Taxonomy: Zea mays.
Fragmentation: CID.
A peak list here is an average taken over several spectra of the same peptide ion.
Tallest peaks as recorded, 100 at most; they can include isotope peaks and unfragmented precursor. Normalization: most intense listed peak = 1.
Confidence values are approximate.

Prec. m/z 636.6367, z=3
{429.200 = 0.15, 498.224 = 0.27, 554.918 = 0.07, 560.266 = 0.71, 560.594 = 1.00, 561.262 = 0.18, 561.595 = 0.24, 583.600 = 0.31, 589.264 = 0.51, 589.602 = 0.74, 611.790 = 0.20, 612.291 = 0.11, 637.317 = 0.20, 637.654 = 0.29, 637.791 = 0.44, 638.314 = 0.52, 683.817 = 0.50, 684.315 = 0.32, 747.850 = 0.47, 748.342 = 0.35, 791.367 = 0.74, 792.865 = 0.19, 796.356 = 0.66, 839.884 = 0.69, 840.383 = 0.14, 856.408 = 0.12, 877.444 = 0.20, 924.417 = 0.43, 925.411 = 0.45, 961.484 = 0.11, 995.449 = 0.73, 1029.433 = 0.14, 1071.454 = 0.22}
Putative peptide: AASPSGAGSGAVAGAGSDHGAPR (90%)
Modifications: none
Monoisotopic mass: 1906.8882 Da
Stretches of unproven order: G6-A7, G8-S9, G10-V12, G14-A15, G16-R23
What each peak is: y8 796.356; y10 924.417; y11 995.449; y11(2+) 498.224; y14(2+) 611.790; y16(2+) 683.817; y18(2+) 747.850; y19(2+) 791.367; y20(2+) 839.884; y20(3+) 560.266; y21(3+) 589.264; y20(3+) iso1 560.594; y21(3+) iso1 589.602; y14(2+) iso1 612.291; y16(2+) iso1 684.315; y18(2+) iso1 748.342; y20(2+) iso1 840.383; y10 iso1 925.411